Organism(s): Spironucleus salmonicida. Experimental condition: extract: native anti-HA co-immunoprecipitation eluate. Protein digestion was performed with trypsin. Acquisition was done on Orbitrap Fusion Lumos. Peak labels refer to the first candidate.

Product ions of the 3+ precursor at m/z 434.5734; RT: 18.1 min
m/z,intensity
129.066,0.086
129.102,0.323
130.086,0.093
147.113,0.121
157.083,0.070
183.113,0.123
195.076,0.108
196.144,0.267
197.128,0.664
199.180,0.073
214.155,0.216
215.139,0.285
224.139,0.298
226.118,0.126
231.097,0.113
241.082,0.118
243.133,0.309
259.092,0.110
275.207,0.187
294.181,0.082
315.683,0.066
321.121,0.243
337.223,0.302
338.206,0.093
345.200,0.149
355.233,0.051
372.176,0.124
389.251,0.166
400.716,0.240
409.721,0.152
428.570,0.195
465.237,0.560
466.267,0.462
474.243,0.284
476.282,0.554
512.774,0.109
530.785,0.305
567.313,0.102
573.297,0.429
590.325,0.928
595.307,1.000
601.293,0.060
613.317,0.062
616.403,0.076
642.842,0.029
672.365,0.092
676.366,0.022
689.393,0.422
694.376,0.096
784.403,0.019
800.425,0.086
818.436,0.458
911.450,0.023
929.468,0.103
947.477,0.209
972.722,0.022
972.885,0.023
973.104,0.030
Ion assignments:
147.113 → y1 +K
275.207 → y2 +K
389.251 → y3 +N
476.282 → y4 +S
590.325 → y5 +N
689.393 → y6 +V
345.200 → y6(2+)
818.436 → y7 +E
409.721 → y7(2+)
947.477 → y8 +E
474.243 → y8(2+)
530.785 → y9(2+) +L
355.233 → b3 +QLL
613.317 → b5 +EE
129.102 → y1-18
130.086 → y1-17
573.297 → y5-17
672.365 → y6-17
800.425 → y7-18
400.716 → y7-18(2+)
929.468 → y8-18
465.237 → y8-18(2+)
224.139 → b2-18
337.223 → b3-18
338.206 → b3-17
466.267 → b4-18
595.307 → b5-18
694.376 → b6-18
214.155 → a2
428.570 → precursor-18(3+)
215.139 → internal-LE-28
231.097 → internal-EE-28
241.082 → internal-EE-18
243.133 → internal-LE
259.092 → internal-EE
372.176 → internal-LEE
Sequence: QLLEEVNSNKK 99%
Formula: C55H96N16O20 | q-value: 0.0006 | Observed mass: 1300.698 Da